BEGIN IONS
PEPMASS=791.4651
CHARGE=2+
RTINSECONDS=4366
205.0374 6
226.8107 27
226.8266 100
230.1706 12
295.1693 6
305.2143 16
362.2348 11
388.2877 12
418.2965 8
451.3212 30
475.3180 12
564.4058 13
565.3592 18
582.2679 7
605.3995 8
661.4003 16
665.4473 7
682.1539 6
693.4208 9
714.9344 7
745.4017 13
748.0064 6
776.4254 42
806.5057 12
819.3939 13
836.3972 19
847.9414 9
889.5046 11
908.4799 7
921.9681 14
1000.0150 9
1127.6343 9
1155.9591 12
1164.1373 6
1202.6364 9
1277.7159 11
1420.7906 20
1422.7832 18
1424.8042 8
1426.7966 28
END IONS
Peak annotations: 305.21 = tag ion, 362.23 = b1, 451.32 = y1, 475.32 = b2, 565.36 = y2, 661.40 = b3, 693.42 = y3, 776.43 = b4, 806.51 = y4, 889.50 = b5
Interpretation: [TMTpro]-GLWDLQNK[TMTpro]
Probability: 99%
Modified residues: a TMTpro tag on the N-terminus and a TMTpro tag on K8; Mass error: -1.0 ppm; Intensity explained: 29%; Bond coverage: 7 of 7; Residues whose order the peaks leave open: none

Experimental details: The protease used was trypsin. MS used: Orbitrap Fusion Lumos.